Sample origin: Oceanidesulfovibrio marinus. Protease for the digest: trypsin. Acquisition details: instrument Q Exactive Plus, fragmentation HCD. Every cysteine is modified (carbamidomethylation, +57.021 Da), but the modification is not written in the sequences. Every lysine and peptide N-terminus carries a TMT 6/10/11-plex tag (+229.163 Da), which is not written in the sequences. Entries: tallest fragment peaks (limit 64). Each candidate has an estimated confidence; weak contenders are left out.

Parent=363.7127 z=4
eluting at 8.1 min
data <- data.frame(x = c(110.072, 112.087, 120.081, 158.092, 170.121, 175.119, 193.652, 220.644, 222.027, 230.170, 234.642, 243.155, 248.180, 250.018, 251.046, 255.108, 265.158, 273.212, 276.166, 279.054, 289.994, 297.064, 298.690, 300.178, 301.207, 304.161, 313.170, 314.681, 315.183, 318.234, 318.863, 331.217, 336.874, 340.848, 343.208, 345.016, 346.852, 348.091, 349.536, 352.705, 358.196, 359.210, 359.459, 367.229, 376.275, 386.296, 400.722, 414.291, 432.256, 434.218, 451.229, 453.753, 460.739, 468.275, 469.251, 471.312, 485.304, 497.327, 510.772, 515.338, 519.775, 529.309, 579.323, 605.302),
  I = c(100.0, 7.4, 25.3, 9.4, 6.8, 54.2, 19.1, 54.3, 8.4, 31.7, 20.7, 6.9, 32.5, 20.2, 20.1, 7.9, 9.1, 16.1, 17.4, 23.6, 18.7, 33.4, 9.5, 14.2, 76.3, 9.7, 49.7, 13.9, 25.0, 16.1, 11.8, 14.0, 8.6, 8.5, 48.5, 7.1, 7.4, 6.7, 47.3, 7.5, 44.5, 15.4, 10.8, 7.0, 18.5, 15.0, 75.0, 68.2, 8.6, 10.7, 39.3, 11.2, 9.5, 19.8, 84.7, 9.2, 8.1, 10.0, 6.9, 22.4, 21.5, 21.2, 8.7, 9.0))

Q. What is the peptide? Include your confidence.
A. AITHDRPGVTR (very high)

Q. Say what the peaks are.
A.
175.12 → y1
276.17 → y2
432.26 → y4
529.31 → y5
265.16 → y5²⁺
343.21 → y6²⁺
400.72 → y7²⁺
469.25 → y8²⁺
313.17 → y8³⁺
519.78 → y9²⁺
346.85 → y9³⁺
301.21 → b1
414.29 → b2
515.34 → b3
158.09 → y1-NH3
460.74 → y8-NH3²⁺
510.77 → y9-H2O²⁺
497.33 → b3-H2O
453.75 → b6-NH3²⁺
273.21 → a1
386.30 → a2
359.21 → prec-H2O⁴⁺
359.46 → prec-NH3⁴⁺
110.07 → H immonium
112.09 → R-NH3 immonium
230.17 → cleaved tag

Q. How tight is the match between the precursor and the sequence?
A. The error is +0.6 ppm relative to the theoretical m/z of 363.7125.

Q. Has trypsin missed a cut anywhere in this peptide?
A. Missed sites: 0.

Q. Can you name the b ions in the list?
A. b1, b2 and b3.

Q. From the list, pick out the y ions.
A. y1, y2, y4, y5, y6, y7, y8 and y9.